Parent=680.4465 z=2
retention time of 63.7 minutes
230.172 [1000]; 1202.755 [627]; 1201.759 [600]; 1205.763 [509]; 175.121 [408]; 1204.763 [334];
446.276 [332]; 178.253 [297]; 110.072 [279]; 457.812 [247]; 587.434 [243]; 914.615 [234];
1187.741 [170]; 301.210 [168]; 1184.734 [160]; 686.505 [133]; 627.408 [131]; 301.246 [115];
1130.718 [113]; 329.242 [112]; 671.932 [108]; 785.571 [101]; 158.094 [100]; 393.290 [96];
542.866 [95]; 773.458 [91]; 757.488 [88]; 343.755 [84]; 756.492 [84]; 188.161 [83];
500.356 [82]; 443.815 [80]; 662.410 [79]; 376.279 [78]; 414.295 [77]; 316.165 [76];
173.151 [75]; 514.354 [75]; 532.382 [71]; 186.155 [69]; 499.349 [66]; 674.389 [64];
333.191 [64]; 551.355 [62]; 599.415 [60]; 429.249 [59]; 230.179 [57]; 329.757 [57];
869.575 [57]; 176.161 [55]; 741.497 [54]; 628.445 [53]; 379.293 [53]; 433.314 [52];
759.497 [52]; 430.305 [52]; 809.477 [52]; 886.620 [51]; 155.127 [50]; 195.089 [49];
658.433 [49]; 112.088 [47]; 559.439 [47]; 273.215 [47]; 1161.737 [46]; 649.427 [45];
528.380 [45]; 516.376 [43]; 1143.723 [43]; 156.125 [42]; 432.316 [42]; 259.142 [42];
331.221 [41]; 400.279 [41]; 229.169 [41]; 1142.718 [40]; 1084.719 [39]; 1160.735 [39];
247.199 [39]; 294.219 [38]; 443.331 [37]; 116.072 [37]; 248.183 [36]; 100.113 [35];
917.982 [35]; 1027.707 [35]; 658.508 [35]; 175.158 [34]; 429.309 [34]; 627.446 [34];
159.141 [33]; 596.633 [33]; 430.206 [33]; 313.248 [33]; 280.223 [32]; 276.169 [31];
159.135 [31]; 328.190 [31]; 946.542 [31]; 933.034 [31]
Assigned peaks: 175.121 y1+; 276.169 y2+; 333.191 y3+; 446.276 y4+; 674.389 y6+; 773.458 y7+; 587.434 b1+; 686.505 b2+; 785.571 b3+; 914.615 b4+; 457.812 b4++; 1027.707 b5+; 514.354 b5++; 1084.719 b6+; 542.866 b6++; 158.094 y1-NH3+; 259.142 y2-NH3+; 316.165 y3-NH3+; 429.249 y4-NH3+; 559.439 a1+; 658.508 a2+; 886.620 a4+; 671.932 prec-NH3++; 328.190 int VVE; 112.088 R-NH3 immonium; 230.172 tag ion
Proposed peptide: [TMT6plex]-K[TMT6plex]VVELGTR
Assignment confidence: 99%
Also possible: none found
Formula: C55[13C]8H112N14[15N]2O16; Theoretical neutral mass: 1358.8651 Da; Precursor mass error: +9.8 ppm; Share of listed intensity explained: 36%; Bonds covered: 7 of 7; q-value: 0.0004

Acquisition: Taxon: Desulfitobacterium hafniense DCB-2. Conditions of this sample: strain: DCB-2; material: cells; extract: OFF-Gel peptide fraction; fraction: 12. The digestion used trypsin. How were the spectra acquired? On Orbitrap Fusion Lumos, using HCD.